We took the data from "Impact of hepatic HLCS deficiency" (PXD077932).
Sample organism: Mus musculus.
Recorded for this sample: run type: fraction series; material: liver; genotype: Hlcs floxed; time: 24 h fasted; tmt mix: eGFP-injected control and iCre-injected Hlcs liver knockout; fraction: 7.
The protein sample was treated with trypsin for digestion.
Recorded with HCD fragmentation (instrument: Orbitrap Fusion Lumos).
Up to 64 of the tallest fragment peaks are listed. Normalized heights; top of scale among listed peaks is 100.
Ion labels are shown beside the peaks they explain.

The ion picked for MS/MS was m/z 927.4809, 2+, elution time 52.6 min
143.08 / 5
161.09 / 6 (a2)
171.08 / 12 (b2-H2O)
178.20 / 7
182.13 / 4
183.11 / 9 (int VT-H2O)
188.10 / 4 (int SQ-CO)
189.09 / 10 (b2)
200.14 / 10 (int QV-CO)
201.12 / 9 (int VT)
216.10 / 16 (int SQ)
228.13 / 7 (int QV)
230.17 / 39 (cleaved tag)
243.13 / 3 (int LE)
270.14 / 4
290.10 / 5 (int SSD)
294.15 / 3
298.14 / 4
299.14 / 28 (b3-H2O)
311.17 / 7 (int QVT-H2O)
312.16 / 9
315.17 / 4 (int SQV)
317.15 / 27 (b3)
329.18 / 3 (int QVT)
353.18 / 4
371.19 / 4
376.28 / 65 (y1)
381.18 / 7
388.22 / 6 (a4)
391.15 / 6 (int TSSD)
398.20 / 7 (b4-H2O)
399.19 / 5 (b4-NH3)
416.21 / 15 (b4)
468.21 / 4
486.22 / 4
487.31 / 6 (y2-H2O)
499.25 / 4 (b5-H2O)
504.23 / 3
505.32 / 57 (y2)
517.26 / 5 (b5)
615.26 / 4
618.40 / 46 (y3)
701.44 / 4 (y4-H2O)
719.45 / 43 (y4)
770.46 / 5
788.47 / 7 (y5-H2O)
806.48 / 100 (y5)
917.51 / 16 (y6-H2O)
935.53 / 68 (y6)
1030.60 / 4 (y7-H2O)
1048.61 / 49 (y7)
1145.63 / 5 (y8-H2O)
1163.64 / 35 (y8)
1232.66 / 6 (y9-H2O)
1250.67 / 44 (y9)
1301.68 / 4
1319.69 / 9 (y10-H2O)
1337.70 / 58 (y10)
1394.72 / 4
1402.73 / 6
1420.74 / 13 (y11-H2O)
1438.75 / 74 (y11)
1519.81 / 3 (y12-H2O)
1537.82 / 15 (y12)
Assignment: TSQVTSSDLESTLEK[TMT6plex]
Probability correct: 0.99
Modified residues: a TMT 6/10/11-plex tag on K15 | Molecular formula: C74[13C]4H133N18[15N]O32 | Calculated monoisotopic mass: 1852.9469 Da | Explained intensity: 92% | Protein: Leucine-rich PPR motif-containing protein, mitochondrial (Lrpprc, Q6PB66) | Species: Mus musculus | Observed mass: 1852.947 Da | Order taken from the database: T1-S2